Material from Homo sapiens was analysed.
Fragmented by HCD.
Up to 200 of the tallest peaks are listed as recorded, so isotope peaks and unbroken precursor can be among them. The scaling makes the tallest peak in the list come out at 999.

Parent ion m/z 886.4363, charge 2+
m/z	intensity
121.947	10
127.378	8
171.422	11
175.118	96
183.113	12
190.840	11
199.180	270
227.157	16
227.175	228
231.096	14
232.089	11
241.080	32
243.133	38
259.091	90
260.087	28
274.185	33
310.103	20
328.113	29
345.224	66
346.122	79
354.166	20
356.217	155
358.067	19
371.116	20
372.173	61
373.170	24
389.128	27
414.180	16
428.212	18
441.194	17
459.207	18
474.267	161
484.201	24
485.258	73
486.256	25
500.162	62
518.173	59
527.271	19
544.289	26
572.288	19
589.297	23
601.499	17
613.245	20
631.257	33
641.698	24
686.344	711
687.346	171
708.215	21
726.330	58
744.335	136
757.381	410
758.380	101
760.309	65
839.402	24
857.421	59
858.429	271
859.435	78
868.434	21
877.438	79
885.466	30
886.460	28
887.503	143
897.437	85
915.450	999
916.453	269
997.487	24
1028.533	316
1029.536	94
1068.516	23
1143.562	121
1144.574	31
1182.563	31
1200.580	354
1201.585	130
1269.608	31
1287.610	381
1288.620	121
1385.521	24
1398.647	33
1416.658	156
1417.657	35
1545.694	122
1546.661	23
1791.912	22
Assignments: 175.118 [y(1) +R], 274.185 [y(2) +V], 345.224 [y(3) +A], 474.267 [y(4) +E], 589.297 [y(5) +D], 686.344 [y(6) +P], 757.381 [y(7) +A], 858.429 [y(8) +T], 915.450 [y(9) +G], 1028.533 [y(10) +L], 1143.562 [y(11) +D], 1200.580 [y(12) +G], 1287.610 [y(13) +S], 1416.658 [y(14) +E], 1545.694 [y(15) +E], 227.175 [b(2) +LL], 356.217 [b(3) +E], 485.258 [b(4) +E], 572.288 [b(5) +S], 744.335 [b(7) +GD], 857.421 [b(8) +L], 897.437 [y(9)-H2O], 1182.563 [y(12)-H2O], 1269.608 [y(13)-H2O], 1398.647 [y(14)-H2O], 726.330 [b(7)-H2O], 997.487 [b(10)-H2O], 1068.516 [b(11)-H2O], 199.180 [a(2)], 877.438 [precursor-H2O++], 231.096 [internal-EE-CO], 241.080 [internal-EE-H2O], 243.133 [internal-LE], 259.091 [internal-EE], 260.087 [internal-SGD], 328.113 [internal-EES-H2O], 346.122 [internal-EES], 354.166 [internal-LEE-H2O], 372.173 [internal-LEE], 373.170 [internal-SGDL], 389.128 [internal-ESGD], 459.207 [internal-LEES], 687.346 [y(6) isotope], 758.380 [y(7) isotope], 859.435 [y(8) isotope], 916.453 [y(9) isotope], 1029.536 [y(10) isotope], 1144.574 [y(11) isotope], 1201.585 [y(12) isotope], 1288.620 [y(13) isotope], 1417.657 [y(14) isotope]
Potential peptides:
  LLEESGDLGTAPDEAVR (very high, 99%)
Mods: none | Elemental formula: C74H122N20O30 | Theoretical neutral mass: 1770.8636 Da | Precursor error: -3.1 ppm | Protein: Cyclic AMP-responsive element-binding protein 3 (CREB3, O43889) | Organism: Homo sapiens | Precursor neutral mass: 1770.858 Da | Order taken from the database: none